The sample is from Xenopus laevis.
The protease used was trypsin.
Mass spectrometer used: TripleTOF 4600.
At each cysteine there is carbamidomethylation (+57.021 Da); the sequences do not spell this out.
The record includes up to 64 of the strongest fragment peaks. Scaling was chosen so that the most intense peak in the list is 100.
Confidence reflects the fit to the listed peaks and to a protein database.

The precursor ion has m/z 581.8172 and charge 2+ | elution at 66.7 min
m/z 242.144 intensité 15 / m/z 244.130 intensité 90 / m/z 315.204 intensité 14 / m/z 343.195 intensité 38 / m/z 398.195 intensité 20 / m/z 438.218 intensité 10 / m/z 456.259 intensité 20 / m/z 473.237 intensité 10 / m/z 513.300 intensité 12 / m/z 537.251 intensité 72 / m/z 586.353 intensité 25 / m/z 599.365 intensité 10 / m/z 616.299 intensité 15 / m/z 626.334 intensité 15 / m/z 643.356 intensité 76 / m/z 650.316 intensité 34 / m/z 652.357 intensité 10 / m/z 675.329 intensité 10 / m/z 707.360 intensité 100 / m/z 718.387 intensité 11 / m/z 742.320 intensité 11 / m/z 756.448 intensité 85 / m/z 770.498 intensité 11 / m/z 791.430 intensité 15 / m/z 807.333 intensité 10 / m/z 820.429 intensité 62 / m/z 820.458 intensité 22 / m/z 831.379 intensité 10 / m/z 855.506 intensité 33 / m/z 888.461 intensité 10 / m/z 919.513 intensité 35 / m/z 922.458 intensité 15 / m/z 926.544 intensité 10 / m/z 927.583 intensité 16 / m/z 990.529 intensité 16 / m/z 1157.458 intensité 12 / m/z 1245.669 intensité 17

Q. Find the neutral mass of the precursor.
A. Take the m/z, subtract 1.00728, multiply what remains by 2, and you get 1161.620 Da.

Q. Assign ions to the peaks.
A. 537.251 (y5), 650.316 (y6 +L), 707.360 (y7 +G), 820.429 (y8 +I), 919.513 (y9 +V), 990.529 (y10 +A), 244.130 (b3 +TAA), 343.195 (b4 +V), 513.300 (b6 +IG)

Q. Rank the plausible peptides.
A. TAAVIGLGTM(+15.99)GR (0.99)

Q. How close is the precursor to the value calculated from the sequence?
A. The calculated m/z comes out at 581.8161, for an error of +1.9 ppm.